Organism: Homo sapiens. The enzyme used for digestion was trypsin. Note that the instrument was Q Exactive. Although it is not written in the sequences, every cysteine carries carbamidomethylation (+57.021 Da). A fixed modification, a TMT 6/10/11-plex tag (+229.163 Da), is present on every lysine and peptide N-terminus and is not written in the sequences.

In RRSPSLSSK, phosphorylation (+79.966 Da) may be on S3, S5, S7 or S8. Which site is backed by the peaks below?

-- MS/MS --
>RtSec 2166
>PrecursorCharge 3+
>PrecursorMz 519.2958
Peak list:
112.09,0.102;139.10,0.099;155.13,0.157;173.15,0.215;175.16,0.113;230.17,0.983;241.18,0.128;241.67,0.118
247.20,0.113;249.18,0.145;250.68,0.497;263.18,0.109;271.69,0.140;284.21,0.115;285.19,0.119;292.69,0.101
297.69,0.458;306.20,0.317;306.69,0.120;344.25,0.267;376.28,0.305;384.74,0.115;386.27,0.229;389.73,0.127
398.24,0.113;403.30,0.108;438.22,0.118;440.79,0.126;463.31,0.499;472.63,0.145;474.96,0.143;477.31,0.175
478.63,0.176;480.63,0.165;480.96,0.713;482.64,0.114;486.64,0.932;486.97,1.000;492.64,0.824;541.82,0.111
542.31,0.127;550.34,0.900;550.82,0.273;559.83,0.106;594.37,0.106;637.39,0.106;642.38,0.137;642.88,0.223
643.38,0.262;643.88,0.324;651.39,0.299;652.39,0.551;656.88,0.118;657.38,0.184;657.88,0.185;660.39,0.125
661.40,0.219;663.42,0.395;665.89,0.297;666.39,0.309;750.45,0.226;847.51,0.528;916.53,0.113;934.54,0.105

When tested against y5 at 750.45 and y6 at 847.51, the placement at S3 holds and the placement at S5 does not. A modification at S3 accounts for y3 at 550.34, y4 at 663.42 and y6 at 847.51, whereas one at S7 does not. A modification at S3 accounts for y2 at 463.31, y3 at 550.34 and y6 at 847.51, whereas one at S8 does not. The location is S3: RRS[Phospho]PSLSSK.

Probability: 0.98
Fragment ions:
* 112.09 = imm. R-17
* 230.17 = intact tag
* 263.18 = b2-17(2+)
* 271.69 = b2(2+)
* 306.20 = b3-98(2+)
* 376.28 = y1
* 386.27 = b1
* 398.24 = b5-98(2+)
* 438.22 = b5-18(2+)
* 463.31 = y2
* 486.64 = precursor-98(3+)
* 486.97 = precursor-98(3+) 13C
* 541.82 = b8-98(2+)
* 550.34 = y3
* 663.42 = y4
* 750.45 = y5
* 847.51 = y6
* 916.53 = y7-98